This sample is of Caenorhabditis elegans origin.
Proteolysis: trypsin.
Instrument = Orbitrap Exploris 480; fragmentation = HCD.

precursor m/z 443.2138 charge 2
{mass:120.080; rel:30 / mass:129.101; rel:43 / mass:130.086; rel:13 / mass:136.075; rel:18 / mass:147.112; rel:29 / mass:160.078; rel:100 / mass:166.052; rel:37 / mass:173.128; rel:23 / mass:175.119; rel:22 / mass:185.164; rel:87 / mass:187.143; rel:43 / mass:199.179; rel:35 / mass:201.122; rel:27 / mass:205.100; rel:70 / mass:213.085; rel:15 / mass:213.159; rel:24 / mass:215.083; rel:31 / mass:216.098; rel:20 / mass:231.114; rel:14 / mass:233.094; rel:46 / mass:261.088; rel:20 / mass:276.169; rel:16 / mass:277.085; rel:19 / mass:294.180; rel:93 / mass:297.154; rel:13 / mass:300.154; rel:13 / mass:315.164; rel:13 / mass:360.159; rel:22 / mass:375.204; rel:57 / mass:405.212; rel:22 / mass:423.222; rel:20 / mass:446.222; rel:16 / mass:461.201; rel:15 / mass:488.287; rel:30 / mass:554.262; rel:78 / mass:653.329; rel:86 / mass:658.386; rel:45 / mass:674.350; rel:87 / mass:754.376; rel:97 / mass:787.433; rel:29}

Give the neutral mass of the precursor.
(m/z − 1.00728) × 2 = 884.413 Da.

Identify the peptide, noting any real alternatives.
MTVMEFK, probability 0.99

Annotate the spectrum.
120.080 [immonium F], 129.101 [y1-H2O], 130.086 [y1-NH3], 147.112 [y1], 173.128 [int TV-CO], 201.122 [int TV], 205.100 [a2], 215.083 [b2-H2O], 231.114 [int VM], 233.094 [b2], 261.088 [int ME], 276.169 [y2-H2O], 294.180 [y2], 360.159 [int VME], 405.212 [y3-H2O], 423.222 [y3], 461.201 [int TVME], 554.262 [y4], 653.329 [y5], 754.376 [y6]

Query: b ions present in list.
b2.